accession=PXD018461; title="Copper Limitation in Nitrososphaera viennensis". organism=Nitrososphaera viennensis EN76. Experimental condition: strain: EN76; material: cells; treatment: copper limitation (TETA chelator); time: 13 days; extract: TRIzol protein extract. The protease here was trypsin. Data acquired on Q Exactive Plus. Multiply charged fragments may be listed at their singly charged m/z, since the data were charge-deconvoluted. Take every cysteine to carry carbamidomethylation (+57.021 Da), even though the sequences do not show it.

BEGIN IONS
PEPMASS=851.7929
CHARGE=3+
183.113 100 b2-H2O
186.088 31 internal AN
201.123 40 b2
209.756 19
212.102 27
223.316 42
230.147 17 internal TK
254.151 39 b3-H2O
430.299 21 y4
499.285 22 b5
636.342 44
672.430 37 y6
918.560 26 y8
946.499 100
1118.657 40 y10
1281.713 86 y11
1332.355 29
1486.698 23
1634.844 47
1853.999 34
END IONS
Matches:
#1 VTANLDMTKGQIYAEFVLEALVK - 90%
Modifications: none
Formula: C116H189N27O35S
Monoisotopic mass: 2552.3560 Da
Backbone bonds with an ion: 7 of 22
Protein: Adenylosuccinate lyase (purB, A0A060HRD3)
Location: 370-392
Precursor neutral mass: 2552.357 Da
Order not fixed by the main ion series: V1-T2, A3-L5, D6-I12, A14-E15, F16-V17, L18-E19, A20-K23